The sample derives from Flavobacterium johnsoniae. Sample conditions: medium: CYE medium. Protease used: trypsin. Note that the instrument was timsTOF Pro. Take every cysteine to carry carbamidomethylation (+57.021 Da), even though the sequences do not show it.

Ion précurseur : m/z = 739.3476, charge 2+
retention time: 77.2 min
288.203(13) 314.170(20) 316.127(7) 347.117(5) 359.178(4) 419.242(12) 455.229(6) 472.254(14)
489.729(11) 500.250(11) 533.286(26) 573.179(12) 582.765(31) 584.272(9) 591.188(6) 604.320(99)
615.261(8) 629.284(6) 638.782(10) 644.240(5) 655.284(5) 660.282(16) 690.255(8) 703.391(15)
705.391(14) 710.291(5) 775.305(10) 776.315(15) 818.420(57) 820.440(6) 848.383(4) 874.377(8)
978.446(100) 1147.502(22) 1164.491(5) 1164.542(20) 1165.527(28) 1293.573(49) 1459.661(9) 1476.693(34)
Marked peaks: y2 = 288.203, b3 = 314.170, internal EW = 316.127, internal WC = 347.117, y3 = 419.242, a4 = 472.254, y8^2 = 489.729, b4 = 500.250, y4 = 533.286, y9^2 = 582.765, internal EWCD = 591.188, y5 = 604.320, y10-17^2 = 638.782, b5 = 660.282, y6 = 703.391, b6 = 775.305, y7 = 818.420, b7 = 874.377, y8 = 978.446, y9-17 = 1147.502, y9 = 1164.542, y10 = 1293.573
Ranked matches:
1. ALEWCDVANMLR [99%]
Calculated monoisotopic mass: 1476.6854 Da; Mass error: -3.2 ppm; Explained intensity: 76%; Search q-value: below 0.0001; Protein's organism: Flavobacterium johnsoniae; Neutral mass: 1476.681 Da